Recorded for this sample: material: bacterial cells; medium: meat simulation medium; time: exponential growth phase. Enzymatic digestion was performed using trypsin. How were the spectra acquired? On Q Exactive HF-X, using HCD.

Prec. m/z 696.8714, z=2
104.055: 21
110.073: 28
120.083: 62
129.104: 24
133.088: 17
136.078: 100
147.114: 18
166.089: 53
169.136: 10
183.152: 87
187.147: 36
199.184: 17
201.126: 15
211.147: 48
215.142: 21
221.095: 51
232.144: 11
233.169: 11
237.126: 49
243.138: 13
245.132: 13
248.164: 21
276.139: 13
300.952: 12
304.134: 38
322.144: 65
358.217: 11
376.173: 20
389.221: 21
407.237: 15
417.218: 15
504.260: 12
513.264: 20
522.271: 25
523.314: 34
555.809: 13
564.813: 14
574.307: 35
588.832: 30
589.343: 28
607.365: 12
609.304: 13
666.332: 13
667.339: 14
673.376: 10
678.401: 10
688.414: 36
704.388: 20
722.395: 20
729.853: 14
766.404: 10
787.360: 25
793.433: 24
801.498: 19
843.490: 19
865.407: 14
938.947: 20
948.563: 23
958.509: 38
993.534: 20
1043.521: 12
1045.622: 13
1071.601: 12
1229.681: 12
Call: YGTIDGLVHSIAF (firm, 99%)
PTMs: none; Molecular formula: C65H97N15O19; Explained intensity: 41%; Bond coverage: 10 of 12; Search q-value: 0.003; Peptide ends: one end was not made by the enzyme
Peak annotations: 166.089 (y1); 237.126 (y2); 574.307 (y5); 673.376 (y6); 843.490 (y8); 958.509 (y9); 1071.601 (y10); 1229.681 (y12); 221.095 (b2); 322.144 (b3); 1043.521 (b10); 522.271 (b10++); 304.134 (b3-H2O); 417.218 (b4-H2O); 513.264 (b10-H2O++); 110.073 (imm(H)); 120.083 (imm(F)); 136.078 (imm(Y))